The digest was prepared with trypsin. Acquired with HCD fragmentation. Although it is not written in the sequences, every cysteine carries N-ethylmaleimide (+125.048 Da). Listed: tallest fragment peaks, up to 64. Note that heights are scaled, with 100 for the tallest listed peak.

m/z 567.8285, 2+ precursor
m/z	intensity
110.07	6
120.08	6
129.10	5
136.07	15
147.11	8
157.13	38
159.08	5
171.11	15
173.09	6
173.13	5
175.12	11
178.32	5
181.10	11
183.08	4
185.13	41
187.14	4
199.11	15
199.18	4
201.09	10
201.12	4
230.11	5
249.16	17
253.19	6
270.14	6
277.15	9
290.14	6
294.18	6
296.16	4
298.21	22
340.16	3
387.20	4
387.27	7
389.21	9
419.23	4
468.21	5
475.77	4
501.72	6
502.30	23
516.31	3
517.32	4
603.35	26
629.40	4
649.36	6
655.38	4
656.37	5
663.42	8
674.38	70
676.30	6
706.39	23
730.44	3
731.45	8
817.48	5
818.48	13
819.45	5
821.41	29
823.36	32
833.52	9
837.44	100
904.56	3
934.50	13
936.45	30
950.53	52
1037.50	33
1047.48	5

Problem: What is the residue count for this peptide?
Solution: 10 residues in total.

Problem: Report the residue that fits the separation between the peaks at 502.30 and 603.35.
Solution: The peaks are 101.05 apart, matching threonine (T) with residue mass 101.05.

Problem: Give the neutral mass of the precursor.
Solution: (m/z − 1.00728) × 2 = 1133.642 Da.

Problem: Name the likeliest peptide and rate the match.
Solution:
  ALLYATDLVR	0.99

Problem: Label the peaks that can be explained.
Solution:
ion	m/z
imm Y	136.07
a2	157.13
int. AT	173.09
y1	175.12
b2	185.13
int. LY-CO	249.16
int. LY	277.15
b3	298.21
y3	387.27
y7^2+	419.23
y8^2+	475.77
y4	502.30
y5	603.35
y6-H2O	656.37
y6	674.38
y7	837.44
y8	950.53

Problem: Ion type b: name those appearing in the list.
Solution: b2 and b3.

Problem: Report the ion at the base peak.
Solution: The peak at m/z 837.44 comes from y7, that is, the last 7 residues (YATDLVR), charge 1+.

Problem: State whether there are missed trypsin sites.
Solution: Count: 0.

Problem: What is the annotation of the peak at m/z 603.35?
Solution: The peak at m/z 603.35 belongs to y5, i.e. the last 5 residues (TDLVR), charge 1+.